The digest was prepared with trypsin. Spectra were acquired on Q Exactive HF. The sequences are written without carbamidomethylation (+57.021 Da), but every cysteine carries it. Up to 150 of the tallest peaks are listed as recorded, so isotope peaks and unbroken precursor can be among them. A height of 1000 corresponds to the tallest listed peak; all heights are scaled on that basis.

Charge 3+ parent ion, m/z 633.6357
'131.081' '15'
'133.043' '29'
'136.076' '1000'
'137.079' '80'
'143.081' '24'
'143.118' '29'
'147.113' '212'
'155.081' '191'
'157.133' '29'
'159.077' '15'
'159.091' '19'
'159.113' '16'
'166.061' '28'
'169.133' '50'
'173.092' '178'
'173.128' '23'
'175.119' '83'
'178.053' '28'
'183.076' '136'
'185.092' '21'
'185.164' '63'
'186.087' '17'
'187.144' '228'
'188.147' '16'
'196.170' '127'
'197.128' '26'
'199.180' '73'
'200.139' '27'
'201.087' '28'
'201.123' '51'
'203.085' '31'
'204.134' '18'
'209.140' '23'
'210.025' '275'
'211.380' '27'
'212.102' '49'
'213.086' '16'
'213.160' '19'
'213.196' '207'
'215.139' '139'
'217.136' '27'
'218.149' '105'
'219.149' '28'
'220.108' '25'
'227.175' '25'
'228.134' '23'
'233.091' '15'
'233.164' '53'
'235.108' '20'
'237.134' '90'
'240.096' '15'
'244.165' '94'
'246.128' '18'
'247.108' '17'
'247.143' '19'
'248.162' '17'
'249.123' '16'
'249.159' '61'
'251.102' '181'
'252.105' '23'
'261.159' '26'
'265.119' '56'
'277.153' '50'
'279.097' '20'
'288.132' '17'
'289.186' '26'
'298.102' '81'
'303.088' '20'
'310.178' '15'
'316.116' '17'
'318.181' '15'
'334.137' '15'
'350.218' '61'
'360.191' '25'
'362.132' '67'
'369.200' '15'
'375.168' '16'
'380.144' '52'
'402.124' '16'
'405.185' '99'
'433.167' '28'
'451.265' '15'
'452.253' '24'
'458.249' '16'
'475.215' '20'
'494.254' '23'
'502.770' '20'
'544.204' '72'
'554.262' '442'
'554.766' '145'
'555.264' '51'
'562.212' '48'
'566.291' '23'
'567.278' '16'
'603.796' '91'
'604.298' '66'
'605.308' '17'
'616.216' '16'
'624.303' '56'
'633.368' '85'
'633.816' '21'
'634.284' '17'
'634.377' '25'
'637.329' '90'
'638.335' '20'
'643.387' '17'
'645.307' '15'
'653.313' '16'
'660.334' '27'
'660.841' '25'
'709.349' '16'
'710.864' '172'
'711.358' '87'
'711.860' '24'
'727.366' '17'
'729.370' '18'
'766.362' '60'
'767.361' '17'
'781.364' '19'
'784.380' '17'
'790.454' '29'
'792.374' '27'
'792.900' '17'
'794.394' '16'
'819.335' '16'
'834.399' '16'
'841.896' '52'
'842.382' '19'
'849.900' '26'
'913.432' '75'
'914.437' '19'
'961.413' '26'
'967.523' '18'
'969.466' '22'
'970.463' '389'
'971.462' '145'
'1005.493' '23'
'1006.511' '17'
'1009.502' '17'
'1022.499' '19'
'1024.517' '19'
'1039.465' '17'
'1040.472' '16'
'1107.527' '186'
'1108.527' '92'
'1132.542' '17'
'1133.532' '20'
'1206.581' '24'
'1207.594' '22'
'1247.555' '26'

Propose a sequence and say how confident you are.
EADYTIVHGFEANYAAK
Estimated confidence: 0.99

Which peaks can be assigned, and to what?
- imm Y, 136.076
- imm Y isotope, 137.079
- AA internal, 143.081
- y1, 147.113
- a2, 173.092
- b2-H2O, 183.076
- IV-CO internal, 185.164
- AN internal, 186.087
- TI-CO internal, 187.144
- TI-CO internal isotope, 188.147
- TI-H2O internal, 197.128
- y2-H2O, 200.139
- b2, 201.087
- y2-NH3, 201.123
- VH-CO internal, 209.140
- IV internal, 213.160
- TI internal, 215.139
- y2, 218.149
- YA internal, 235.108
- VH internal, 237.134
- YT-H2O internal, 247.108
- DY-CO internal, 251.102
- DY-CO internal isotope, 252.105
- YT internal, 265.119
- DY internal, 279.097
- y3, 289.186
- b3-H2O, 298.102
- b3, 316.116
- GFE internal, 334.137
- IVH internal, 350.218
- DYT-H2O internal, 362.132
- DYT internal, 380.144
- TIVH internal, 451.265
- y4, 452.253
- y10 2+, 554.262
- y10 2+ isotope, 554.766
- y10 2+ 2nd isotope, 555.264
- b5-H2O, 562.212
- y5, 566.291
- y11 2+, 603.796
- y11 2+ isotope, 604.298
- y6, 637.329
- y6 isotope, 638.335
- y12 2+, 660.334
- y12 2+ isotope, 660.841
- y13 2+, 710.864
- y7, 766.362
- y7 isotope, 767.361
- b7, 792.374
- y15 2+, 849.900
- y8, 913.432
- y8 isotope, 914.437
- y9, 970.463
- y9 isotope, 971.462
- y10, 1107.527
- y10 isotope, 1108.527
- b10, 1133.532
- y11, 1206.581
- y11 isotope, 1207.594

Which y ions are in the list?
y1, y2, y3, y4, y5, y6, y7, y8, y9, y10, y11, y12, y13 and y15.

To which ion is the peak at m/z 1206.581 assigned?
Ion y11 is the peak at m/z 1206.581: the last 11 residues (VHGFEANYAAK), charge 1+.

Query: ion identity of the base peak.
You are looking at imm Y at m/z 136.076, which corresponds to the immonium ion of tyrosine.

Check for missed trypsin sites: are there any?
Zero.